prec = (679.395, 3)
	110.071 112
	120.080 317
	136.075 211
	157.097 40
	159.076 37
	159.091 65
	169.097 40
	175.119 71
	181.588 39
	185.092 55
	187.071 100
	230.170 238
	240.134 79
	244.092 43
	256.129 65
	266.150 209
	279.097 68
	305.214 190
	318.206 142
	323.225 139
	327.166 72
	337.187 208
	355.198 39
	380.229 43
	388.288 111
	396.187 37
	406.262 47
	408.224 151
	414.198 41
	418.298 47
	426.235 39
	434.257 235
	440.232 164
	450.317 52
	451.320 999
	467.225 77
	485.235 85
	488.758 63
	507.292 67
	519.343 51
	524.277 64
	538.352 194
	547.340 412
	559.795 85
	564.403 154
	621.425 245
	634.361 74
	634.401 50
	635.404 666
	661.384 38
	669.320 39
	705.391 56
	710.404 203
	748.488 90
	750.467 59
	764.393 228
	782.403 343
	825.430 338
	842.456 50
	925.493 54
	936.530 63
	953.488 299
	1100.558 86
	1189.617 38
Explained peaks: 451.320 y1; 538.352 y2; 635.404 y3; 318.206 y3^2+; 748.488 y4; 185.092 b2; 256.129 b3; 327.166 b4; 414.198 b5; 485.235 b6; 669.320 b8; 782.403 b9; 1189.617 b14; 396.187 b5-H2O; 467.225 b6-H2O; 764.393 b9-H2O; 157.097 a2; 240.134 int(PAA); 266.150 int(PPA); 337.187 int(PPAA); 408.224 int(PPAAA); 507.292 int(PPAAAV); 305.214 cleaved tag
Rank 1: SPAASAPSLPPAAAVLPSK[TMTpro], probability 99%
Modifications: a TMTpro tag on K19
Elemental formula: C86[13C]7H155N21[15N]2O27
Monoisotopic mass: 2035.1638 Da
Share of listed intensity explained: 47%
Backbone bonds with an ion: 12 of 18
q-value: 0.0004
Protein match: Reticulon-4 (Rtn4, Q99P72)
Position in protein: 109-127
Species: Mus musculus
Precursor neutral mass: 2035.163 Da

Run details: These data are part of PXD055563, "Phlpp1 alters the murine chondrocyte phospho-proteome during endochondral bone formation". Sample source (organism): Mus musculus. Recorded for this sample: material: chondrocytes; extract: total protein (unenriched); fraction: 06. Proteolytic enzyme: trypsin. Instrument used: Orbitrap Fusion Lumos.